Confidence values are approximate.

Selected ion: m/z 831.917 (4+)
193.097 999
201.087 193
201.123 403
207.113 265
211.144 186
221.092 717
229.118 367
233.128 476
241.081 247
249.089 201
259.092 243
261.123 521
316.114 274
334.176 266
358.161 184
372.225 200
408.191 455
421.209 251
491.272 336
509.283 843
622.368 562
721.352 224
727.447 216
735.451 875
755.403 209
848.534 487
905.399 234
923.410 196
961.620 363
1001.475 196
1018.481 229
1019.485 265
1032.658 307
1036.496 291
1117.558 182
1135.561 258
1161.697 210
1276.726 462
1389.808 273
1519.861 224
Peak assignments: 193.097 (a2+) | 201.087 (int(EA)) | 201.123 (int(LS)) | 221.092 (b2+) | 229.118 (int(LD)) | 233.128 (int(PY-CO)) | 249.089 (int(TM(+15.99))) | 261.123 (int(PY)) | 316.114 (int(DEA)) | 334.176 (b3+) | 358.161 (int(ELD)) | 372.225 (y3+) | 408.191 (int(PYF)) | 421.209 (b4+) | 491.272 (y4-H2O+) | 509.283 (y4+) | 622.368 (y5+) | 735.451 (y6+) | 848.534 (y7+) | 961.620 (y8+) | 1032.658 (y9+) | 1161.697 (y10+) | 1276.726 (y11+) | 1389.808 (y12+)
Likeliest peptide: GYLSPYFVTNSETM(+15.99)EAELDEALILIHD(-18.01)KK - speculative

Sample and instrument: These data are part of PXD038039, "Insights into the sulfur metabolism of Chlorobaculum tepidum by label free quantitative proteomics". Species sampled: Chlorobaculum tepidum TLS. Experimental condition: material: whole cell lysate; time: 40 hours post incubation. Digestion of the proteins employed trypsin. How were the ions fragmented? By HCD.